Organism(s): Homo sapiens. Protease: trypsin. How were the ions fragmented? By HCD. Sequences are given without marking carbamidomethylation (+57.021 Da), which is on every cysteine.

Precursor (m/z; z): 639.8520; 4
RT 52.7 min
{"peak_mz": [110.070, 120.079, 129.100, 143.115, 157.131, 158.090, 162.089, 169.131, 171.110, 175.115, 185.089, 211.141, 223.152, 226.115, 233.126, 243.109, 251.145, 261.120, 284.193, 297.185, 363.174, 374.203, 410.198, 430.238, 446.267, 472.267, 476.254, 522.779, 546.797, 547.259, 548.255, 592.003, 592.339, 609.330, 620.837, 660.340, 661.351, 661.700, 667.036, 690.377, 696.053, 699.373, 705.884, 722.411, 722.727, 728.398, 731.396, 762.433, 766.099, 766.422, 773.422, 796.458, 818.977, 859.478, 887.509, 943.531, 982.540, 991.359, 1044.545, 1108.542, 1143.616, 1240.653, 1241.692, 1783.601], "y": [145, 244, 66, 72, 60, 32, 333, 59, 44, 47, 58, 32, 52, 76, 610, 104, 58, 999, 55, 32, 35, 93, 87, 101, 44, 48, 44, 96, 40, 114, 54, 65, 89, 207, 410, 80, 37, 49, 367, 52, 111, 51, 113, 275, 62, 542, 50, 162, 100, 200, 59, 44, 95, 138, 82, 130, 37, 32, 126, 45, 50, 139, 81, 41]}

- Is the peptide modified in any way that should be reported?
  Yes. What should be reported: acetylation on the N-terminus.

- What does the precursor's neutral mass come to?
  Taking the proton mass 1.00728 off the m/z and then multiplying by 4 gives 2555.379 Da.

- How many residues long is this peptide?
  The peptide is 23 residues long.

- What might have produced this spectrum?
  1. (ac)-FALPSPQHILGLPVGQHIYLSAR	99%

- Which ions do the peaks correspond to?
  b2+: 261.12
a2+: 233.13
y20+++: 728.40
y11++: 620.84
y18+++: 667.04
a1+: 162.09
y6+: 722.41
immonium F: 120.08
y5+: 609.33
y14++: 762.43
immonium H: 110.07
y11+: 1240.65
y7+: 859.48
y9+: 1044.55
internal PSPQH: 547.26
y13++: 705.88
y19+++: 696.05
b2-H2O+: 243.11
y7++: 430.24
y21+++: 766.10
y9++: 522.78
y15++: 818.98
b3+: 374.20
y16+++ isotope: 592.34
internal PSPQ: 410.20
y16++: 887.51
internal PSPQHI: 660.34
internal PQ: 226.12
internal LG-CO: 143.12
y16+++: 592.00
internal PS: 185.09
internal HI: 251.15
internal ILG: 284.19
internal HI-CO: 223.15
y10+: 1143.62
y1+: 175.12
internal LG: 171.11
y4+: 446.27
internal PQHI: 476.25
internal PQH: 363.17
y1-NH3+: 158.09
internal LP: 211.14

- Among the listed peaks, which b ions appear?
  b2 and b3.

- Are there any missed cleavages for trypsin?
  No, none.